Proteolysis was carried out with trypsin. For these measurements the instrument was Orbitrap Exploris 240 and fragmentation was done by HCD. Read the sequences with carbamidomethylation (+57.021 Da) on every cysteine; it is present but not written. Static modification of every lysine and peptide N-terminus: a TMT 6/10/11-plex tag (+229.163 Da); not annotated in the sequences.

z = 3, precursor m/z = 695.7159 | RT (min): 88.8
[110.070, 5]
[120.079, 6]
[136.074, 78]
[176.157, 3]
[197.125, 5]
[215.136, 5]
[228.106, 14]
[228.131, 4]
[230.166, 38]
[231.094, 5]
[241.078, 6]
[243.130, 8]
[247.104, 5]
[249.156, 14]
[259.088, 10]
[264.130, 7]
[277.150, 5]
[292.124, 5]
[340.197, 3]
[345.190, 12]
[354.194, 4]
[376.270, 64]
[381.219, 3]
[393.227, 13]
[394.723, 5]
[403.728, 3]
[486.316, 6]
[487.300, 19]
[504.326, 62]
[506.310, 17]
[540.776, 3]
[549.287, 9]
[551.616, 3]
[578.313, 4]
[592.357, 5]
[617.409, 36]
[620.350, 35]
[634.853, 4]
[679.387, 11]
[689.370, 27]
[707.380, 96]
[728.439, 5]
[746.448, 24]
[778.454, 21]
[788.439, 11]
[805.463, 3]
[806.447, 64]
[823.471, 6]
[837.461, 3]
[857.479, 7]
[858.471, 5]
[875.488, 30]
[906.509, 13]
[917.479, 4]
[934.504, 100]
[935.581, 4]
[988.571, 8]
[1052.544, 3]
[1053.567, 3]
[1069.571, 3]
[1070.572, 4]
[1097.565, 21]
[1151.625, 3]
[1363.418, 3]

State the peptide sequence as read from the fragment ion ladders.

At charge 3+, a precursor m/z of 695.7159 gives a neutral mass of 2084.126 Da.

y ions read from the C-terminal end; the starting point is water plus a proton (19.018):
y1 376.270: +357.252 = K(+229.16)
y2 504.326: +128.056 = Q
y3 617.409: +113.083 = L/I
y4 746.448: +129.039 = E
y5 875.488: +129.040 = E
y6 988.571: +113.083 = L/I
y7 1151.625: +163.054 = Y
From: last y ion; to: whole peptide (MH+); difference: 933.51 = an open gap

The b ladder begins at 1.007 (a proton) and is read from the N-terminus:
b1 393.227: +392.220 = Y with the terminal +229.16
b2 506.310: +113.083 = L/I
b3 620.350: +114.040 = N
b4 707.380: +87.030 = S
b5 806.447: +99.067 = V
b6 934.504: +128.057 = Q
b7 1097.565: +163.061 = Y

The matching peptide is YLNSVQYIEELQK; 2084.156 Da is its calculated mass. The steps do not tell L from I, so the letters chosen there are not shown by the ladders.

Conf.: almost certain
Matched peaks: b6 at 934.504, b4 at 707.380, imm Y at 136.074, y1 at 376.270, b5 at 806.447, y2 at 504.326, intact tag at 230.166, y3 at 617.409, b3 at 620.350, y5 at 875.488, b4-H2O at 689.370, y4 at 746.448, b7 at 1097.565, a5 at 778.454, y2-NH3 at 487.300, b2 at 506.310, int. YI-CO at 249.156, b1 at 393.227, a6 at 906.509, b5-H2O at 788.439, a4 at 679.387, int. EE at 259.088, y6 at 988.571, int. IE at 243.130, int. QY-CO at 264.130, y5-H2O at 857.479, y2-H2O at 486.316, int. EE-H2O at 241.078, int. EE-CO at 231.094, int. QY at 292.124, int. IE-CO at 215.136, y4-H2O at 728.439, int. YI at 277.150, a3 at 592.357, y5-NH3 at 858.471, a7 isotope at 1070.572, b6-NH3 at 917.479, int. LN at 228.131, y7 at 1151.625, a7 at 1069.571